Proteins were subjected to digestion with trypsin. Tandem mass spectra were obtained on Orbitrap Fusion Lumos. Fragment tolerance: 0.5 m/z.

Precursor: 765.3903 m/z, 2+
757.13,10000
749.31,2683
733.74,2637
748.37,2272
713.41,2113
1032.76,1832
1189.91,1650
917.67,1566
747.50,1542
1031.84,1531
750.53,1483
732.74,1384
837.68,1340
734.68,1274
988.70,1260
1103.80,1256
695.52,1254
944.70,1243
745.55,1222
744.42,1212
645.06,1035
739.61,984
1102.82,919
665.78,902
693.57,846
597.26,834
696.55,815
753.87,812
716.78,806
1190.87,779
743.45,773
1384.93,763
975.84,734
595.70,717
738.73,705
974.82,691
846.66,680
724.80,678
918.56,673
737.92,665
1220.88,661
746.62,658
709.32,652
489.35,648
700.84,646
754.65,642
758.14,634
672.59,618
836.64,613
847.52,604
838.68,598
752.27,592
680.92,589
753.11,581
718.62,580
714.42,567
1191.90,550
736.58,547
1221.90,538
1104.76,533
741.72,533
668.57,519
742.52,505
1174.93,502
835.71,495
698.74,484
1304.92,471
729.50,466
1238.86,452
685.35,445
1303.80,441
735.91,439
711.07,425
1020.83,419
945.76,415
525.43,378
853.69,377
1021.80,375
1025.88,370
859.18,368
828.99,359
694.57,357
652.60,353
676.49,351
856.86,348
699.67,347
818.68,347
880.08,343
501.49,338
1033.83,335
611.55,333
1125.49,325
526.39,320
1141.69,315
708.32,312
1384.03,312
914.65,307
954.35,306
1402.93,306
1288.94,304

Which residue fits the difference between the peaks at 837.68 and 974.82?
Difference 137.14, in line with histidine (H) (residue mass 137.06).

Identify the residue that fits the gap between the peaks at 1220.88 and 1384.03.
The gap equals 163.15 and corresponds to tyrosine (Y), which has a residue mass of 163.06.

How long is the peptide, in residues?
16 amino acid residues.

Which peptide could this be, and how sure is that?
1. IGAVSAGHAAGQEAYK - 0.99

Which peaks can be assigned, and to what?
645.06 is y13++; 693.57 is b8; 694.57 is b8 isotope; 695.52 is y6; 835.71 is b10; 837.68 is y8; 838.68 is y8 isotope; 974.82 is y9; 1020.83 is b12; 1031.84 is y10; 1102.82 is y11; 1189.91 is y12; 1190.87 is y12 isotope; 1220.88 is b14; 1221.90 is b14 isotope; 1288.94 is y13; 1384.03 is b15

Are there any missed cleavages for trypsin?
Missed cleavages: none.